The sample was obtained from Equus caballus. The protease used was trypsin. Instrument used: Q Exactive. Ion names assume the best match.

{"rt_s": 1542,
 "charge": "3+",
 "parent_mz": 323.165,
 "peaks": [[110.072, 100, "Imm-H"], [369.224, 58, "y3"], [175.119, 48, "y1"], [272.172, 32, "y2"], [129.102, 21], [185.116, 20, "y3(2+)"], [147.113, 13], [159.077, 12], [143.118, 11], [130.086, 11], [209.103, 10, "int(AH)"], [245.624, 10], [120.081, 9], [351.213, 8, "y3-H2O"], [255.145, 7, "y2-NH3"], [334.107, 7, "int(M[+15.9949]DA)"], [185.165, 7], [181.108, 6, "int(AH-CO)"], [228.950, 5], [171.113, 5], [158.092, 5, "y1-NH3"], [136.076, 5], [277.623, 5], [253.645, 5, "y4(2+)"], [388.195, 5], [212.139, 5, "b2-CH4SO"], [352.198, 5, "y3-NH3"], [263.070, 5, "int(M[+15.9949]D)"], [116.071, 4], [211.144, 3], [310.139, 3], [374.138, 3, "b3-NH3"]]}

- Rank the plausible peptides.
  KM[+15.9949]DAHPPR (prob. 0.99)

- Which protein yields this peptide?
  Gelsolin (GSN, Q28372), residues 610 to 617 (not unique: other genes encoding it, 2).